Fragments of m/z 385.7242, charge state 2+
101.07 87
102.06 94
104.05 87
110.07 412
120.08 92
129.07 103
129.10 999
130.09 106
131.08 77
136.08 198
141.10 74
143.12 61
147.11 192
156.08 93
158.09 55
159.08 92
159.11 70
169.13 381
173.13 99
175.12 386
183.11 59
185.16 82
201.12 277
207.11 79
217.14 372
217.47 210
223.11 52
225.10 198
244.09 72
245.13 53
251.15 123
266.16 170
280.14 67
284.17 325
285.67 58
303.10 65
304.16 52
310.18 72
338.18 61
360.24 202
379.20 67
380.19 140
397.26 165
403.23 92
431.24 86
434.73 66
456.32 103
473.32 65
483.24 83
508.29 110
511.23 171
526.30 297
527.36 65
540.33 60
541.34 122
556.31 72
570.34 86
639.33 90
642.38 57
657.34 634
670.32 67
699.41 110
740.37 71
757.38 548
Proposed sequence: AGDAPLVK
Posterior probability: 0.90
Mods: none; Theoretical neutral mass: 769.4334 Da; Mass error: +0.6 ppm; Explained intensity: 19%; Cleavages seen: 5 of 7; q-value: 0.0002; Protein's organism: Homo sapiens; Measured neutral mass: 769.434 Da
What each peak is: {"129.10": "y1-H2O", "147.11": "y1", "699.41": "y7", "130.09": "y1-NH3", "129.07": "b2", "456.32": "y4", "101.07": "a2", "244.09": "b3", "642.38": "y6"}

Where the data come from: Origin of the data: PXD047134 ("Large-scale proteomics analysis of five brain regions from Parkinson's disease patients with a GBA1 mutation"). This sample is of Homo sapiens origin. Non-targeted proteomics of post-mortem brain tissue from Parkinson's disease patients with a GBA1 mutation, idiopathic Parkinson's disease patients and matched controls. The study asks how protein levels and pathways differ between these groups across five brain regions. Conditions of this sample: material: brain tissue; clinical group: idiopathic Parkinson's disease. Enzyme: trypsin. Fragmentation was carried out by HCD, with Q Exactive HF as the instrument.